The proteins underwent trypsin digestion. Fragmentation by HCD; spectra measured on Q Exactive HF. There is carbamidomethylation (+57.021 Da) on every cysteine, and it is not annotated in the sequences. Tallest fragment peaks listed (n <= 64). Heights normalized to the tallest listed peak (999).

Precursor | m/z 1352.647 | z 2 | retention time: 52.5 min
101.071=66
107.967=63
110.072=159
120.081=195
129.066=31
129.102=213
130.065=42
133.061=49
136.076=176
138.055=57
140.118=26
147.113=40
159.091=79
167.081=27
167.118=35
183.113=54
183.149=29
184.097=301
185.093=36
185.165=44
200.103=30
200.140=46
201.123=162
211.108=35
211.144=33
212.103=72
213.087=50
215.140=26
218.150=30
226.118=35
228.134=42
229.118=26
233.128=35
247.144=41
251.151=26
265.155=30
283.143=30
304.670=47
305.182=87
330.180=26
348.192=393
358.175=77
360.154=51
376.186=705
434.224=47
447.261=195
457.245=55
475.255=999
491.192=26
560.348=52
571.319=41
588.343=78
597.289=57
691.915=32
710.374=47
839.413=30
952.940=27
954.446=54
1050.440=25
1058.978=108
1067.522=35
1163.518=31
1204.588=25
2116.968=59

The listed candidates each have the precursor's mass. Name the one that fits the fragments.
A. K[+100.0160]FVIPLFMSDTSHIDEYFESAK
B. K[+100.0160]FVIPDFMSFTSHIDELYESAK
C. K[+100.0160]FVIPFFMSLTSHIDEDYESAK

Which one? B, K[+100.0160]FVIPDFMSFTSHIDELYESAK.

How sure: secure
Peak annotations:
ion	m/z
imm H	110.072
imm F	120.081
y1-H2O	129.102
imm Y	136.076
y1	147.113
internal IP-CO	183.149
internal PD-CO	185.093
y2-H2O	200.140
a1	201.123
internal IP	211.144
internal PD	213.087
y2	218.150
internal ID	229.118
internal FV	247.144
internal HI	251.151
y3	305.182
a2	348.192
b2-H2O	358.175
internal PDF	360.154
b2	376.186
y4	434.224
a3	447.261
b3-H2O	457.245
b3	475.255
internal PDFM	491.192
a4	560.348
b4-NH3	571.319
b4	588.343
y5	597.289
y6	710.374
y7	839.413
y16++	952.940
y8	954.446
y18++	1058.978
y9	1067.522
y10	1204.588
y18	2116.968